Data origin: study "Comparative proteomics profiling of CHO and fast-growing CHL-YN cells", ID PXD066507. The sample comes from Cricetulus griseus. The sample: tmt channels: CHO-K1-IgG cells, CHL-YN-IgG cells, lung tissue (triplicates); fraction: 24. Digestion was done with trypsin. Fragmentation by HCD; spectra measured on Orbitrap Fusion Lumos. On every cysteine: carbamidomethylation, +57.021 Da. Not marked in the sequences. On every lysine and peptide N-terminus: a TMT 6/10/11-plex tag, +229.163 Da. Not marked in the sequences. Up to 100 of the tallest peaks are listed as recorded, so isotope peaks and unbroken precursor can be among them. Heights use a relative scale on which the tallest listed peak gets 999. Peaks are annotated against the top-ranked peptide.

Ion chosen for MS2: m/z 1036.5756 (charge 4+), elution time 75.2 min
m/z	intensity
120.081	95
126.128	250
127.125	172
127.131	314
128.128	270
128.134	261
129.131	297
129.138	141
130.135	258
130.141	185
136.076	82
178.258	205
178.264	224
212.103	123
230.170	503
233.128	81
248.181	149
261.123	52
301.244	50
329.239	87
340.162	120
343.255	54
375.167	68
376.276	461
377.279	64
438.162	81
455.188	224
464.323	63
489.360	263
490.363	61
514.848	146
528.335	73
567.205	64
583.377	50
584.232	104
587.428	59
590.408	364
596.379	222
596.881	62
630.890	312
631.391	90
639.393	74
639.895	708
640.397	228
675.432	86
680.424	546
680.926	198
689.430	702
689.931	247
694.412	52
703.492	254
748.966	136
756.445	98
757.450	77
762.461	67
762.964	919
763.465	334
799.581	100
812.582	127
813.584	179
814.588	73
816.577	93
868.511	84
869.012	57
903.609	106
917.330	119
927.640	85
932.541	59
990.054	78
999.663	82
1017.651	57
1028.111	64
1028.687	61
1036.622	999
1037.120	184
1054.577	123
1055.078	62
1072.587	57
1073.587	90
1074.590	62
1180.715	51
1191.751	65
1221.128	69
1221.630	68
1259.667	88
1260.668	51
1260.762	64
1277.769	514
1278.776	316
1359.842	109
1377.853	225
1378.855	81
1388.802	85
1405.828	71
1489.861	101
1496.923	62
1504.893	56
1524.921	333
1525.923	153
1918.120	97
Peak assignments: 762.964: b9(2+); 639.895: b7(2+); 689.430: b8(2+); 680.424: b8-18(2+); 1277.769: y9; 230.170: intact tag; 376.276: y1; 590.408: y3; 763.465: b9(2+) M+1; 1524.921: b9; 1278.776: y9 M+1; 127.131: tag reporter; 630.890: b7-18(2+); 129.131: tag reporter; 128.128: tag reporter; 489.360: y2; 128.134: tag reporter; 130.135: tag reporter; 703.492: y4; 126.128: tag reporter; 689.931: b8(2+) M+1; 640.397: b7(2+) M+1; 1377.853: b8; 455.188: int(PNQD); 596.379: b6(2+); 680.926: b8-18(2+) M+1; 130.141: tag reporter; 127.125: tag reporter; 1525.923: b9 M+1; 514.848: b5(2+); 129.138: tag reporter; 212.103: int(PN); 1054.577: b14(2+); 340.162: int(PNQ); 1359.842: b8-18; 903.609: y6; 584.232: int(PNQDE); 799.581: b3; 120.081: immonium F; 816.577: y5; 631.391: b7-18(2+) M+1; 1388.802: y10-17; 927.640: b4; 868.511: b11(2+); 136.076: immonium Y; 1378.855: b8 M+1; 233.128: int(PY-28); 990.054: b13(2+); 639.393: y9(2+); 1405.828: y10; 1221.128: b17(2+); 1221.630: b17(2+) M+1; 375.167: int(PYN); 1191.751: b6; 377.279: y1 M+1; 1260.762: b7-18; 464.323: b4(2+); 1496.923: a9; 596.881: b6(2+) M+1; 1055.078: b14(2+) M+1; 1028.687: b5; 490.363: y2 M+1; 932.541: b12(2+); 587.428: b1; 1017.651: y7; 869.012: b11(2+) M+1; 1504.893: y11; 694.412: y10-18(2+); 261.123: int(PY); 1180.715: y8
Putative peptide: KLVQTYSVFPNQDEMSDVVVQPYNSLLTLK, very high, 99%
PTMs: only the fixed ones; Elemental formula: C180[13C]12H307N40[15N]3O55S; Monoisotopic mass: 4142.2582 Da; Share of listed intensity explained: 77%; Backbone bonds with an ion: 24 of 29; Neutral mass: 4142.273 Da; Stretches of unproven order: L2-V3, P10-N11, M15-D17
Probable co-eluting peptide: VAQLDTSQWPLLLK (2+, m/z 1035.62): 528.335: b3; 756.445: b5; 812.582: y5; 1072.587: b8